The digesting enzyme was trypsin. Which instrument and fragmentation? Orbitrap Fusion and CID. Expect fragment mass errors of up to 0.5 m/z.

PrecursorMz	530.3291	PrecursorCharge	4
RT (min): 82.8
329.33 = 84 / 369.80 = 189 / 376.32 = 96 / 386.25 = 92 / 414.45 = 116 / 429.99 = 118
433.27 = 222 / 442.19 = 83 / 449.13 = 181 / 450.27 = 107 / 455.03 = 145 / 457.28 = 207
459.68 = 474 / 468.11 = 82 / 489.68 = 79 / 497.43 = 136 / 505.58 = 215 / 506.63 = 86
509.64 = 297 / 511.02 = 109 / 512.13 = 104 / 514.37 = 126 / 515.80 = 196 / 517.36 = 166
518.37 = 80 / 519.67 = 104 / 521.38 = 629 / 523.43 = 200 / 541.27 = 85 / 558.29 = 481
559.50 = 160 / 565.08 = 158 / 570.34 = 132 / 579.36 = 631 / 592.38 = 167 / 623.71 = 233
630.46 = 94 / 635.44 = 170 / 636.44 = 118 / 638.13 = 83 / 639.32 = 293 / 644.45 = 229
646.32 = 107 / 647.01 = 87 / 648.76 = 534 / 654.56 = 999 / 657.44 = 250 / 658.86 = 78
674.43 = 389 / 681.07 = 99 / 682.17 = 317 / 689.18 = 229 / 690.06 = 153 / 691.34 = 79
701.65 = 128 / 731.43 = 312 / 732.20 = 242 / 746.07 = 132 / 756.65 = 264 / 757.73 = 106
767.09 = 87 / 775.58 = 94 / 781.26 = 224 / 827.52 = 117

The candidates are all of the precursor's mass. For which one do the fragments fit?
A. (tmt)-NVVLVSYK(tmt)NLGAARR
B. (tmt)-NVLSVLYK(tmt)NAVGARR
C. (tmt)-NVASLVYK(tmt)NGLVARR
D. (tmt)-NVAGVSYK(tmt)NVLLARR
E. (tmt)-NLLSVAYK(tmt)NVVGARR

Answer: E, (tmt)-NLLSVAYK(tmt)NVVGARR.

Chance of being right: 0.99
Identified fragments:
  558.29 y5
  386.25 y7^2+
  565.08 y8^2+
  682.17 y10^2+
  457.28 b2
  570.34 b3
  756.65 b5
  827.52 b6
  674.43 b8^2+
  781.26 b10^2+
  648.76 b14^3+
  657.44 y6 or b4
  731.43 y11^2+ or b9^2+
  757.73 b5 isotope